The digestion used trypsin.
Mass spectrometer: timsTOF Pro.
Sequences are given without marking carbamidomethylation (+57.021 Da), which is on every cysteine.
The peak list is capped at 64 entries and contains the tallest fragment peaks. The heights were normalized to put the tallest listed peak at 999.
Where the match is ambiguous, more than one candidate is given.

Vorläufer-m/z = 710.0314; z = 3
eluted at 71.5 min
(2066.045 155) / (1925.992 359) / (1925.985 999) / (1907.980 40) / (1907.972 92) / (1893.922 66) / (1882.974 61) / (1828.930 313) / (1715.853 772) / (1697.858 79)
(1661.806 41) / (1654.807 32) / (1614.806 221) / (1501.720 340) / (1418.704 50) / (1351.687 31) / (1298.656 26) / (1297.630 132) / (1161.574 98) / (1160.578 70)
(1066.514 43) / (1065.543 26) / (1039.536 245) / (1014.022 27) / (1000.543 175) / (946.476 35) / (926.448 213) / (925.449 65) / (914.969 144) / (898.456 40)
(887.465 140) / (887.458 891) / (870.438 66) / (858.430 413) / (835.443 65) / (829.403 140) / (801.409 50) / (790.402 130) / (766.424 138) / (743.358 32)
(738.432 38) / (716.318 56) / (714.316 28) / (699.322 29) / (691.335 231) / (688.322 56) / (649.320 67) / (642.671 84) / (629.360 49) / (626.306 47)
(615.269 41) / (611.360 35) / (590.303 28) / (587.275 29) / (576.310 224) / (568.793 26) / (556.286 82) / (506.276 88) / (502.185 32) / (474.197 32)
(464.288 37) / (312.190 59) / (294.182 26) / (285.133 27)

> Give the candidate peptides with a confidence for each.
TTPITIGFHCLPVDSNLSR [99%]

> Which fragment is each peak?
internal FH at 285.133, internal TPI-H2O at 294.182, internal TPI at 312.190, internal GFHC at 502.185, y5+ at 576.310, y17+++ at 642.671, y11++ at 649.320, y6+ at 691.335, y7+ at 790.402, y15++ at 858.430, y8-NH3+ at 870.438, y8+ at 887.458, y16++ at 914.969, y9+ at 1000.543, y18++ at 1014.022, y10+ at 1160.578, y10+ isotope at 1161.574, y11+ at 1297.630, y13+ at 1501.720, y14+ at 1614.806, y15+ at 1715.853, y16+ at 1828.930, y17-H2O+ at 1907.980, y17+ at 1925.992